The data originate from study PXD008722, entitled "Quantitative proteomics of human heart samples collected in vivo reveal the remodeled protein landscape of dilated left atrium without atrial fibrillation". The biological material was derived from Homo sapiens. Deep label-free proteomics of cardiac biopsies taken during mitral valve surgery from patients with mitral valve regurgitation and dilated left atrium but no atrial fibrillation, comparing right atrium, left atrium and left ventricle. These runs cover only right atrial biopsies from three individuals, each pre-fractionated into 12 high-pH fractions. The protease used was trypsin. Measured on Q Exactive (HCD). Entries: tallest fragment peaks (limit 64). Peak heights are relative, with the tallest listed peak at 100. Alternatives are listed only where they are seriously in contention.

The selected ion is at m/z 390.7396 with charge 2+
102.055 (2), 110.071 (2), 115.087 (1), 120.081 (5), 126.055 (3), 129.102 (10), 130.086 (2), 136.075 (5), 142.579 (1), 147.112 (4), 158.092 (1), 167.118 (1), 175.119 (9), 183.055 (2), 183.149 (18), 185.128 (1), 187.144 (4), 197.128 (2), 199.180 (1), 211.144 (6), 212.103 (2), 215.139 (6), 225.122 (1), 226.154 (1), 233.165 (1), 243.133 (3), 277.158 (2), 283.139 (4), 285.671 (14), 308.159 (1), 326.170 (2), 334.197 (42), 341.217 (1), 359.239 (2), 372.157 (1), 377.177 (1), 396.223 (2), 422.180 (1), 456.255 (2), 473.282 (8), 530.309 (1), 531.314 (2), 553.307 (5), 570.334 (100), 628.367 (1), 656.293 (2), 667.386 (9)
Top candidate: LPPNALR
Chance of being right: 99%
Modifications: none
Chemical formula: C35H61N11O9
Mass error: -0.9 ppm
Share of listed intensity explained: 76%
Cleavages seen: 5 of 6
From protein: Enoyl-CoA delta isomerase 2 (ECI2, O75521)
Peak assignments:
158.092 → y1-NH3
175.119 → y1
183.149 → a2
185.128 → internal AL
211.144 → b2
212.103 → internal PN
277.158 → y5-NH3^2
283.139 → internal PNA
285.671 → y5^2
334.197 → y6^2
359.239 → y3
396.223 → internal PNAL
456.255 → y4-NH3
473.282 → y4
553.307 → y5-NH3
570.334 → y5
667.386 → y6